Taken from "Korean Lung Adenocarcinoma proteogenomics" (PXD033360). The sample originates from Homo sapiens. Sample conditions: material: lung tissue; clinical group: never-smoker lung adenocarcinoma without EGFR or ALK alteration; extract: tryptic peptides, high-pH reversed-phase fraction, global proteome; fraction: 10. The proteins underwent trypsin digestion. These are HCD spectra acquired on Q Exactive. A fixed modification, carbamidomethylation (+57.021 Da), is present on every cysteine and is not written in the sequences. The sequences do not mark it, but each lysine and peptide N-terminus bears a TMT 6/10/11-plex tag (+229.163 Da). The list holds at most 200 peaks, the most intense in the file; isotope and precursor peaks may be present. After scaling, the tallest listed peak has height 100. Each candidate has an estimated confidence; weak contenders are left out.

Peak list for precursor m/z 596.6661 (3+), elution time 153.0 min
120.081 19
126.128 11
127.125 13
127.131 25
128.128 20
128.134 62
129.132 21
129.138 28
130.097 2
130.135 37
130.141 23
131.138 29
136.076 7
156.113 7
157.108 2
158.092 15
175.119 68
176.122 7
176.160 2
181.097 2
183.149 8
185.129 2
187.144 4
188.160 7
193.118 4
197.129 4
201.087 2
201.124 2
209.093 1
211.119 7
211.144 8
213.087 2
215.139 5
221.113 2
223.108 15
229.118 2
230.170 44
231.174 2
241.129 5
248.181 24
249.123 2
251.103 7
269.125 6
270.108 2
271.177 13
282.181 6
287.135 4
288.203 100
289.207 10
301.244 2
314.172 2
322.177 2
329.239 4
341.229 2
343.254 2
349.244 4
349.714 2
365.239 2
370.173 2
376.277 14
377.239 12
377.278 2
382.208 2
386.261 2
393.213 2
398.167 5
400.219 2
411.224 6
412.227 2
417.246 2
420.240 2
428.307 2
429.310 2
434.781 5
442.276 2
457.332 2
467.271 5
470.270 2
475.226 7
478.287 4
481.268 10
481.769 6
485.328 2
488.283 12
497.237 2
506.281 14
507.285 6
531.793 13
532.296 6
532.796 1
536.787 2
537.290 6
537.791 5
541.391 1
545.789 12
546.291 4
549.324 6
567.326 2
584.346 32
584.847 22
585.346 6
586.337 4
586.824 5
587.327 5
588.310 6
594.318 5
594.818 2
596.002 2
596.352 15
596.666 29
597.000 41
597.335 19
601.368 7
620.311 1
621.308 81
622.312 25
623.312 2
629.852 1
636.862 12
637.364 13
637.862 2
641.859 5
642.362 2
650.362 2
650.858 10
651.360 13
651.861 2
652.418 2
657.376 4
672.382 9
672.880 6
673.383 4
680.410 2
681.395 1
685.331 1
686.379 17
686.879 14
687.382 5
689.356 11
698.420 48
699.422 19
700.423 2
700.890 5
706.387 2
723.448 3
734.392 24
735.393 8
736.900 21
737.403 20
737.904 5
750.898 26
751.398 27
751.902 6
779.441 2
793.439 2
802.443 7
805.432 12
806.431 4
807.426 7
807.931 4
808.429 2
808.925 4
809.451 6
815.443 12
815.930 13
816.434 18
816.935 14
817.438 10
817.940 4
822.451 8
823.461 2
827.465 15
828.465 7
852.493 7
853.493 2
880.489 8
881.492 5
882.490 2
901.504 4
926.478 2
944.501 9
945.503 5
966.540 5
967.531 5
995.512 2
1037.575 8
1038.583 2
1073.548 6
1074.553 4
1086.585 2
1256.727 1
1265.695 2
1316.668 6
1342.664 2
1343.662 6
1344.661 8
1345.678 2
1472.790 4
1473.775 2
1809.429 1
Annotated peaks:
m/z 175.12: y1 +R
m/z 288.20: y2 +I
m/z 417.25: y3 +E
m/z 488.28: y4 +A
m/z 601.37: y5 +L
m/z 698.42: y6 +P
m/z 349.71: y6²⁺
m/z 827.47: y7 +E
m/z 584.35: y10²⁺ +LAR
m/z 641.86: y11²⁺ +D
m/z 706.39: y12²⁺ +E
m/z 377.24: b1 +F
m/z 506.28: b2 +E
m/z 621.31: b3 +D
m/z 734.39: b4 +L
m/z 805.43: b5 +A
m/z 481.27: b6²⁺ +R
m/z 545.79: b7²⁺ +E
m/z 594.32: b8²⁺ +P
m/z 650.86: b9²⁺ +L
m/z 686.38: b10²⁺ +A
m/z 750.90: b11²⁺ +E
m/z 157.11: y1-H2O
m/z 158.09: y1-NH3
m/z 271.18: y2-NH3
m/z 400.22: y3-NH3
m/z 470.27: y4-H2O
m/z 680.41: y6-H2O
m/z 681.40: y6-NH3
m/z 809.45: y7-H2O
m/z 966.54: y8-NH3
m/z 1037.58: y9-NH3
m/z 1265.70: y11-NH3
m/z 944.50: b6-NH3
m/z 1073.55: b7-NH3
m/z 536.79: b7-H2O²⁺
m/z 349.24: a1
m/z 478.29: a2
m/z 596.67: precursor³⁺
m/z 183.15: PL-CO internal
m/z 185.13: LA internal
m/z 201.09: AE internal
m/z 201.12: DL-CO internal
m/z 211.14: PL internal
m/z 229.12: DL internal
m/z 282.18: PLA internal
m/z 314.17: LAE internal
m/z 341.23: LAR internal
m/z 411.22: EPLA internal
m/z 120.08: immonium F
m/z 230.17: whole tag
m/z 126.13: tag reporter
m/z 127.13: tag reporter
m/z 127.13: tag reporter
m/z 128.13: tag reporter
m/z 128.13: tag reporter
m/z 129.13: tag reporter
m/z 129.14: tag reporter
m/z 130.14: tag reporter
m/z 130.14: tag reporter
m/z 131.14: tag reporter
m/z 176.12: y1 iso1
m/z 231.17: whole tag iso1
m/z 289.21: y2 iso1
m/z 412.23: EPLA internal iso1
m/z 481.77: b6²⁺ iso1
m/z 507.29: b2 iso1
m/z 546.29: b7²⁺ iso1
m/z 584.85: y10²⁺ iso1
m/z 585.35: y10²⁺ iso2
m/z 594.82: b8²⁺ iso1
m/z 597.00: precursor³⁺ iso1
m/z 597.34: precursor³⁺ iso2
m/z 622.31: b3 iso1
m/z 623.31: b3 iso2
m/z 642.36: y11²⁺ iso1
m/z 651.36: b9²⁺ iso1
m/z 651.86: b9²⁺ iso2
m/z 686.88: b10²⁺ iso1
m/z 687.38: b10²⁺ iso2
m/z 699.42: y6 iso1
m/z 700.42: y6 iso2
m/z 735.39: b4 iso1
m/z 751.40: b11²⁺ iso1
m/z 751.90: b11²⁺ iso2
m/z 806.43: b5 iso1
m/z 828.47: y7 iso1
m/z 945.50: b6-NH3 iso1
m/z 1038.58: y9-NH3 iso1
m/z 1074.55: b7-NH3 iso1
Sequences that fit: {"FEDLAREPLAEIR": "99%"}
Calculated mass: 1786.9780 Da
Error: -0.9 ppm
Explained intensity: 69%
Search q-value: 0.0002